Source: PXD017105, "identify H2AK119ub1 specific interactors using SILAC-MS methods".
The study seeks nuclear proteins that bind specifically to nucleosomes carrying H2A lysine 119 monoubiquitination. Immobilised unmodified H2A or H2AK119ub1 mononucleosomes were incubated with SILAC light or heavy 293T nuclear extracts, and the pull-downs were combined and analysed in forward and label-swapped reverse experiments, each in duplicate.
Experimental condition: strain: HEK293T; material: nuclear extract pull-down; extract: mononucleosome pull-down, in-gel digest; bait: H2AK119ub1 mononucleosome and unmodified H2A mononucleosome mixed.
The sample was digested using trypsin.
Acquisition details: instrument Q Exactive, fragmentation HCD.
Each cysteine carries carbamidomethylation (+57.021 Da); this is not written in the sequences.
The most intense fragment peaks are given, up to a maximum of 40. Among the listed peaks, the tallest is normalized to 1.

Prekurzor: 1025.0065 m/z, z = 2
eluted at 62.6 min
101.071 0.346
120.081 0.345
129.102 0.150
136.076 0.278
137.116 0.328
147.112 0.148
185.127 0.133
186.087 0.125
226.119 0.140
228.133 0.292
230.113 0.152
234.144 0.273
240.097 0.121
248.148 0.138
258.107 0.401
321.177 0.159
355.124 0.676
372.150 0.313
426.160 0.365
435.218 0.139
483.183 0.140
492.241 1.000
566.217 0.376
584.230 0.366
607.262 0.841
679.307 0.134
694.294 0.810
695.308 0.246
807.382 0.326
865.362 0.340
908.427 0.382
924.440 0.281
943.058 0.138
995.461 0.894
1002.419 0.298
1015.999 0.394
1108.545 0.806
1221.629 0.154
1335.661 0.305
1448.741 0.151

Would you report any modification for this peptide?
Yes, namely deamidation on N15.

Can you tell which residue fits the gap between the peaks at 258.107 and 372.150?
The gap is 114.043, which matches asparagine (N), residue mass 114.043.

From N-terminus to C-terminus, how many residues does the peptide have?
It contains 20 residues.

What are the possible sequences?
QENAGTLNILSTLSN[Deamidated]GNSSK, 0.99

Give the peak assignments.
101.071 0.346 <a(1)>
120.081 0.345 <none>
129.102 0.150 <y(1)-18>
136.076 0.278 <none>
137.116 0.328 <none>
147.112 0.148 <y(1)>
185.127 0.133 <none>
186.087 0.125 <int. NA>
226.119 0.140 <none>
228.133 0.292 <int. LN>
230.113 0.152 <a(2)>
234.144 0.273 <y(2)>
240.097 0.121 <b(2)-18>
248.148 0.138 <none>
258.107 0.401 <b(2)>
321.177 0.159 <y(3)>
355.124 0.676 <b(3)-17>
372.150 0.313 <b(3)>
426.160 0.365 <b(4)-17>
435.218 0.139 <y(4)>
483.183 0.140 <b(5)-17>
492.241 1.000 <y(5)>
566.217 0.376 <none>
584.230 0.366 <b(6)-17>
607.262 0.841 <y(6)>
679.307 0.134 <none>
694.294 0.810 <y(7)>
695.308 0.246 <none>
807.382 0.326 <y(8)>
865.362 0.340 <none>
908.427 0.382 <y(9)>
924.440 0.281 <b(9)-17>
943.058 0.138 <none>
995.461 0.894 <y(10)>
1002.419 0.298 <none>
1015.999 0.394 <p-18(2+)>
1108.545 0.806 <y(11)>
1221.629 0.154 <y(12)>
1335.661 0.305 <y(13)>
1448.741 0.151 <y(14)>

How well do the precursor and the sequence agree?
Error in ppm: -1.8 (calculated m/z 1025.0084).

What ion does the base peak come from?
The peak at m/z 492.241 comes from y(5), that is, the last 5 residues (GNSSK), charge 1+.

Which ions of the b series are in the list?
b2 and b3.